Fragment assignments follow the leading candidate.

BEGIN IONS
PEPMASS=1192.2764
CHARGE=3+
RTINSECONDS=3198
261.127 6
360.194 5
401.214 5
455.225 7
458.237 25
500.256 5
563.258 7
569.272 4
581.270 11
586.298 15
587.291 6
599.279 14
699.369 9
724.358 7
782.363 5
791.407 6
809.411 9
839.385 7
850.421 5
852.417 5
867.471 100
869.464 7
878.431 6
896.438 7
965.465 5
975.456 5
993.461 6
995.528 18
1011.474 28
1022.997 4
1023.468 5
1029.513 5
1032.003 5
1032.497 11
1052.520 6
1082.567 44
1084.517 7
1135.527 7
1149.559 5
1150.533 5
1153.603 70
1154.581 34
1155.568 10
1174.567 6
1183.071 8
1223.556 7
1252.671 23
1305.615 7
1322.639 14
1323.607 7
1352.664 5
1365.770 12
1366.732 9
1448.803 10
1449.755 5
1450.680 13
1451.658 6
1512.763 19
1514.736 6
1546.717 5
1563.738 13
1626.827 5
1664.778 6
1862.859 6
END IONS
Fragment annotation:
m/z 401.214: y3 +PER
m/z 458.237: y4 +G
m/z 586.298: y5 +Q
m/z 699.369: y6 +L
m/z 867.471: y8 +PA
m/z 995.528: y9 +Q
m/z 1082.567: y10 +S
m/z 1153.603: y11 +A
m/z 1252.671: y12 +V
m/z 1365.770: y13 +L
m/z 1512.763: y14 +M[+15.9949]
m/z 455.225: b5
m/z 599.279: b7 +GS
m/z 809.411: b9 +PL
m/z 896.438: b10 +S
m/z 1011.474: b11 +D
m/z 1223.556: b13 +PD
m/z 1322.639: b14 +V
m/z 1450.680: b15 +Q
m/z 1563.738: b16 +I
m/z 569.272: y5-NH3
m/z 581.270: b7-H2O
m/z 791.407: b9-H2O
m/z 878.431: b10-H2O
m/z 993.461: b11-H2O
m/z 1305.615: b14-NH3
m/z 1546.717: b16-NH3
m/z 261.127: int IM[+15.9949]
m/z 360.194: int M[+15.9949]LV
Call: TAGPQGSPLSDPDVQITGNNIM[+15.9949]LVASQPALQGPER
Certainty: 0.99
PTMs: oxidation on M22
Matched intensity: 67%
Source protein: Basement membrane-specific heparan sulfate proteoglycan core protein (HSPG2, P98160)
Taxon: Homo sapiens
Peptide ends: one end was not made by the enzyme

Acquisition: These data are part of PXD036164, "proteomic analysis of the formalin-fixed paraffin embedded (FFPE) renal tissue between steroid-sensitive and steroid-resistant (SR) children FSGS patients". Species of origin: Homo sapiens. The proteins underwent trypsin digestion. Mass spectrometer: Q Exactive HF. Fragmentation method: HCD.